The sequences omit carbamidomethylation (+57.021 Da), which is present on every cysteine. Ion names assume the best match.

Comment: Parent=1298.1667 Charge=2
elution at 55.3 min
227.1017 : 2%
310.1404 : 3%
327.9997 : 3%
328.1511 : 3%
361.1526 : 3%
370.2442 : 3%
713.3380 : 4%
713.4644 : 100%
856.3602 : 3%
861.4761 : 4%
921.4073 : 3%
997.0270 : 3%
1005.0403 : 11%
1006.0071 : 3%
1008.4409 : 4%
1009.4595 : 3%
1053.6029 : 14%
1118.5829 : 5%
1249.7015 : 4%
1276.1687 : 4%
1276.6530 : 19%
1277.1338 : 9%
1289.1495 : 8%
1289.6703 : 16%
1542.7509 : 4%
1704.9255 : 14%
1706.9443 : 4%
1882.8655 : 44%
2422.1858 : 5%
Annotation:
m/z 713.4644: y7
m/z 1053.6029: y10 +PQD
m/z 861.4761: y16++
m/z 1005.0403: y18++ +TW
m/z 361.1526: b3 +SLC
m/z 1882.8655: b16
m/z 370.2442: y3-NH3
m/z 1249.7015: y12-NH3
m/z 1704.9255: y16-NH3
m/z 856.3602: b7-H2O
m/z 1289.1495: precursor-H2O++
m/z 227.1017: PE internal
m/z 310.1404: PET-H2O internal
m/z 328.1511: PET internal
Assignment: SLCPETWPTWAGRPQDGVAVLVR, uncertain, 60%

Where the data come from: The specimen is from Homo sapiens. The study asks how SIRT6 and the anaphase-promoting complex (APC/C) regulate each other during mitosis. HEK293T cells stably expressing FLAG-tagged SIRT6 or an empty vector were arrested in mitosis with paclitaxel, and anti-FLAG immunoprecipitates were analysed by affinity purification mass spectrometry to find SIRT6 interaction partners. Sample conditions: strain: HEK293T; material: cells; treatment: paclitaxel (mitotic arrest); time: mitosis; medium: DMEM with 10% fetal bovine serum; extract: anti-FLAG immunoprecipitation, in-gel digest. Enzyme: trypsin. How were the spectra acquired? On Q Exactive HF, using HCD.